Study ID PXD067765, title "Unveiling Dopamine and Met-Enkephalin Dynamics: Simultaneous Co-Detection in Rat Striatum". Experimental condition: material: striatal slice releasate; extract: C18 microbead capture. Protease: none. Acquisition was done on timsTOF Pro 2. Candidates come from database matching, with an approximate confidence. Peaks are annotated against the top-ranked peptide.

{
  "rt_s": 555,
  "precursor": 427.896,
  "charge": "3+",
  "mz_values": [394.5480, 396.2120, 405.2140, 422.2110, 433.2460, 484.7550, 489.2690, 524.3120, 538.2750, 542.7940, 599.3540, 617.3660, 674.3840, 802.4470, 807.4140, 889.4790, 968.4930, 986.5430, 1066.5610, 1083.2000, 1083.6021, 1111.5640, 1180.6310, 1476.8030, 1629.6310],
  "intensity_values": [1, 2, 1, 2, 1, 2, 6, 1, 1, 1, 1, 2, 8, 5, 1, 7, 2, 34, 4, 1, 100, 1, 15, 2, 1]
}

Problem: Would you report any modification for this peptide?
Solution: No reportable modification.

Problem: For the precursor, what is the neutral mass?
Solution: 1280.666 Da = 3 × (m/z − 1.00728).

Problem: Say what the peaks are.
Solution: {"p-NH3^3": 422.2110, "y10-H2O^2": 484.7550, "y5": 489.2690, "y6-H2O": 599.3540, "y6": 617.3660, "y7": 674.3840, "y8": 802.4470, "y9": 889.4790, "y10-H2O": 968.4930, "y10": 986.5430, "y11-NH3": 1066.5610, "y11": 1083.6021, "y12": 1180.6310}

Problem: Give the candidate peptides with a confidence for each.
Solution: TPPPSQGKGRGLS, probability 99%